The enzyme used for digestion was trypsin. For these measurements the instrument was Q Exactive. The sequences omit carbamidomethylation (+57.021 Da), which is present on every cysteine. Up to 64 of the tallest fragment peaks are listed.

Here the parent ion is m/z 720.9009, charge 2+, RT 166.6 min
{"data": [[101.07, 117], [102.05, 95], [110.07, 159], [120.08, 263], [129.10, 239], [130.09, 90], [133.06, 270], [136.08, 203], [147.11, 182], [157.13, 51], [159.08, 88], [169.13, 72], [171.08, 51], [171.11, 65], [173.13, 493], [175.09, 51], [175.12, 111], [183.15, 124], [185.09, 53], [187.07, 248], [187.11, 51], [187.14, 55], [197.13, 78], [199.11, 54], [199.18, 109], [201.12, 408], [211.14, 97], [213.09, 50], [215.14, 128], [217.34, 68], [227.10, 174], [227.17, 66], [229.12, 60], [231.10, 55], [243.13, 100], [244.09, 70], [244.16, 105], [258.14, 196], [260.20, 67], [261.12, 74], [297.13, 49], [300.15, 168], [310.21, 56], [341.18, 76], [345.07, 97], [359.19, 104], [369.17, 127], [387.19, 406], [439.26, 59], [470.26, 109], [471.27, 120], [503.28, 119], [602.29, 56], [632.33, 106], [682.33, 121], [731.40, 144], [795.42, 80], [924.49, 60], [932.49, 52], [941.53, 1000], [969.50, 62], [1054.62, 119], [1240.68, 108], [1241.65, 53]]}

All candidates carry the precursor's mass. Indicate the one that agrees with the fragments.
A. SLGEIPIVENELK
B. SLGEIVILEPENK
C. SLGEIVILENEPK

Best fit: A
Matching b and y ions: 12 for A, 8 for B and 9 for C.

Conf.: 99%
Fragment assignments: 941.53 is y8, 173.13 is a2, 201.12 is b2, 387.19 is b4, 187.07 is internal GE, 129.10 is y1-H2O, 258.14 is b3, 147.11 is y1, 300.15 is internal LGE, 731.40 is y6, 215.14 is internal EI-CO, 369.17 is b4-H2O, 183.15 is internal IP-CO, 682.33 is internal PIVENE, 471.27 is y8++, 503.28 is y4, 1054.62 is y9, 1240.68 is y11, 632.33 is y5, 359.19 is a4, 243.13 is internal EI, 211.14 is internal IP, 102.05 is imm. E, 130.09 is y1-NH3, 159.08 is internal GE-CO, 244.09 is internal EN, 260.20 is y2, 171.11 is internal LG, 924.49 is y8-NH3, 229.12 is internal VE, 439.26 is internal PIVE, 310.21 is internal PIV